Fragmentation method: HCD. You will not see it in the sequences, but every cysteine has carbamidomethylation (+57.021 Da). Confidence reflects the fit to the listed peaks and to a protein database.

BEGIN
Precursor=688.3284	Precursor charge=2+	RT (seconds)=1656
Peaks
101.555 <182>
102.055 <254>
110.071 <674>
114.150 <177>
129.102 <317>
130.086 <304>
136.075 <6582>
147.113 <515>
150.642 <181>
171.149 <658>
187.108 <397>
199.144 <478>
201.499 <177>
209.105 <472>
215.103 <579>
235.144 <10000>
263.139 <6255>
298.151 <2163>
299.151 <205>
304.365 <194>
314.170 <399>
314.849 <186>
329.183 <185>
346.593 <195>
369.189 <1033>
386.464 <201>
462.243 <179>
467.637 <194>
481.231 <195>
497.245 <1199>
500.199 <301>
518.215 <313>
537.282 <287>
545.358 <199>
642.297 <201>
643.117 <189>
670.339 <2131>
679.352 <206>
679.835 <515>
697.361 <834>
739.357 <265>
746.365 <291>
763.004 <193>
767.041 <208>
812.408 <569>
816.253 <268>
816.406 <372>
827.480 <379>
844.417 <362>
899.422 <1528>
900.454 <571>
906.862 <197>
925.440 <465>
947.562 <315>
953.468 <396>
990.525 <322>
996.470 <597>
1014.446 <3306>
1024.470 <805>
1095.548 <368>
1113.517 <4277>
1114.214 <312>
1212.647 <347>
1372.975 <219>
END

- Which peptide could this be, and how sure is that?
  1) YVVDSDTVQAHAA, very strong

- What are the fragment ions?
  235.144: a2 | 136.075: immonium Y | 263.139: b2 | 1113.517: y11 | 1014.446: y10 | 298.151: y3 | 899.422: y9 | 497.245: y5 | 369.189: y4 | 697.361: y7 | 110.071: immonium H | 171.149: internal VV-CO | 215.103: internal VD | 199.144: internal VV | 209.105: internal AH | 314.170: internal VVD | 187.108: internal VD-CO | 679.352: y7-H2O | 329.183: internal TVQ

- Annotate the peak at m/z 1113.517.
  The identity of the m/z 1113.517 peak is y11: the last 11 residues (VDSDTVQAHAA), charge 1+.

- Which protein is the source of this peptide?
  Synaptopodin-2 (SYNPO2, Q9UMS6), residues 886 to 898.